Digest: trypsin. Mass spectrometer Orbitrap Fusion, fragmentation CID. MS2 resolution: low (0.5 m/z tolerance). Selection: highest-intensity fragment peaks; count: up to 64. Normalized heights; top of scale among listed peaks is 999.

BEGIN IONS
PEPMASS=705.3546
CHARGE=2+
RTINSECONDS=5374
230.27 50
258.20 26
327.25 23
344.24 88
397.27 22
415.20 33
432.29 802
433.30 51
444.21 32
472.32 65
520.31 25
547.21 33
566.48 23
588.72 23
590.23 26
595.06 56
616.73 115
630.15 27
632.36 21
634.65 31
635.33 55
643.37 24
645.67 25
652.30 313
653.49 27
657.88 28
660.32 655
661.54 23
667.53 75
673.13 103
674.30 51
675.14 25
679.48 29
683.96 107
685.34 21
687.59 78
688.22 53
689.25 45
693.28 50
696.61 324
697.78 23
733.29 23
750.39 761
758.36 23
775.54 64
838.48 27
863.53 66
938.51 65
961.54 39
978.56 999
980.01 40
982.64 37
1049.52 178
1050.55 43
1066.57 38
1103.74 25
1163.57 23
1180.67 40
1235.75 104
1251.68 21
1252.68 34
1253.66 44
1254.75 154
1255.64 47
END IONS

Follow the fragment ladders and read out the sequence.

Precursor m/z 705.3546 at 2+ works out to 1408.695 Da neutral mass.

Starting from water plus a proton (19.018), the y series reads from the C-terminus:
y? 432.29: +413.27 = residues left unassigned
y? 660.32: +228.03 = a gap that may be D + L/I, or E + V, or M + P, or N + N (this step gives no order)
y? 775.54: +115.22 = D
y? 938.51: +162.97 = Y
y? 1066.57: +128.06 = Q
Spacing between the final y ion and MH+: 343.13 = N with the terminal +229.16

With a proton (1.007) as the starting point, the b ladder from the N-terminus reads:
b1 344.24: +343.23 = N with the terminal +229.16
b2 472.32: +128.08 = Q
b3 635.33: +163.01 = Y
b4 750.39: +115.06 = D
b5 863.53: +113.14 = L/I
b6 978.56: +115.03 = D
b7 1049.52: +70.96 = A
b8 1235.75: +186.23 = W
Delta (MH+ - H2O - last b): 155.94 = R

Matched to [TMT6plex]-NQYDLDAWR, 1408.694 Da calc. Telling L from I takes more than these masses.

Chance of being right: 0.99
Assignments: 344.24 = b1 | 415.20 = y3-NH3 | 432.29 = y3 | 433.30 = y3 13C | 472.32 = b2 | 635.33 = b3 | 643.37 = y5-NH3 | 660.32 = y5 | 696.61 = prec-H2O^2 | 733.29 = b4-NH3 | 750.39 = b4 | 758.36 = y6-NH3 | 775.54 = y6 | 863.53 = b5 | 938.51 = y7 | 961.54 = b6-NH3 | 978.56 = b6 | 1049.52 = b7 | 1050.55 = b7 13C | 1066.57 = y8 | 1235.75 = b8